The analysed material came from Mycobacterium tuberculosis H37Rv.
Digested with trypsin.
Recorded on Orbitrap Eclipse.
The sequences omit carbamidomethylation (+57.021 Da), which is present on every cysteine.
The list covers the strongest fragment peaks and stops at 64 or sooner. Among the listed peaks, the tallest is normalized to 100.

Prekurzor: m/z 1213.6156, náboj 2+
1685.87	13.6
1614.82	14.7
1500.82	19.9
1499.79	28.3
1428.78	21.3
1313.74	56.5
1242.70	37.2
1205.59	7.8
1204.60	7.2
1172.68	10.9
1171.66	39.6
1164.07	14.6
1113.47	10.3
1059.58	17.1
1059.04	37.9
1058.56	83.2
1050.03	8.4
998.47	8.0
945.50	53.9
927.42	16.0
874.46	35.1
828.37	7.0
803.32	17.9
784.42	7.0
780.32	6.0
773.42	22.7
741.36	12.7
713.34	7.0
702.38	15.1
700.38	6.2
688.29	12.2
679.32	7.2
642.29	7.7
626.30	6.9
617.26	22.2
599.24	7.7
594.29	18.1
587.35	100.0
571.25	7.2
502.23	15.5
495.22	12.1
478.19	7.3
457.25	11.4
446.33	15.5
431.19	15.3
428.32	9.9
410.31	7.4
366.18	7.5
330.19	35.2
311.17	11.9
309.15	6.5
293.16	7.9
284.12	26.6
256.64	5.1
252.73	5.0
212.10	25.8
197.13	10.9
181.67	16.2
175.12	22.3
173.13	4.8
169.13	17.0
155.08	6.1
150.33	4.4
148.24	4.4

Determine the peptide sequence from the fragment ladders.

The uncharged mass of the precursor at m/z 1213.6156 (2+) is 2425.217 Da.

From the C-terminus, the y series, with water plus one proton (19.018) as its origin:
y1 175.12: +156.10 = R
y 587.35: +412.23 = a stretch of undetermined residues
y 702.38: +115.03 = D
y 773.42: +71.04 = A
y 874.46: +101.04 = T
y 945.50: +71.04 = A
y 1171.66: +226.16 = a gap consistent with L/I + L/I
y 1242.70: +71.04 = A
y 1313.74: +71.04 = A
y 1428.78: +115.04 = D
y 1614.82: +186.04 = a stretch of undetermined residues
y 1685.87: +71.05 = A
Taking the last y ion from MH+ leaves 740.35 = a stretch of undetermined residues

Stepping through the b ions from the N-terminus, beginning from a proton (1.007):
b2 197.13: +196.12 = a gap that may be P + V (this step gives no order)
b3 311.17: +114.04 = N
b 594.29: +283.12 = a gap that may be P + W (this step gives no order)
b 741.36: +147.07 = F
b 927.42: +186.06 = a gap that may be W, or A + D, or E + G (this step gives no order)
b 998.47: +71.05 = A

The complement of y 1614.82 lies 115.01 from b 927.42: D

These singly charged ions give only part of the sequence: (196.12 Da)N(283.12 Da)FADADAA(226.16 Da)ATAD(412.23 Da)R.

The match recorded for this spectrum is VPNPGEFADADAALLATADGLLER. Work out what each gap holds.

VP accounts for the 196.12 gap (calc. 196.121).
PGE accounts for the 283.12 gap (calc. 283.117).
LL accounts for the 226.16 gap (calc. 226.168).
GLLE accounts for the 412.23 gap (calc. 412.232).
Its calculated mass is 2425.213 Da, and the precursor gives 2425.217.

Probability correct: 0.99
Annotation:
- y1, 175.12
- y5, 587.35
- y6, 702.38
- y7, 773.42
- y8, 874.46
- y9, 945.50
- y11, 1171.66
- y12, 1242.70
- y13, 1313.74
- y14, 1428.78
- y15, 1499.79
- y16, 1614.82
- y17, 1685.87
- y23 2+, 1164.07
- b2, 197.13
- b3, 311.17
- b6, 594.29
- b7, 741.36
- b9, 927.42
- b10, 998.47
- b11, 1113.47
- y21-NH3 2+, 1050.03
- b3-H2O, 293.16
- a2, 169.13
- prec-H2O 2+, 1204.60
- PG internal, 155.08
- PN internal, 212.10
- PGE internal, 284.12
- PNP internal, 309.15
- PNPG internal, 366.18
- PGEF internal, 431.19
- PNPGE internal, 495.22
- PGEFA internal, 502.23
- PGEFAD internal, 617.26
- PNPGEF internal, 642.29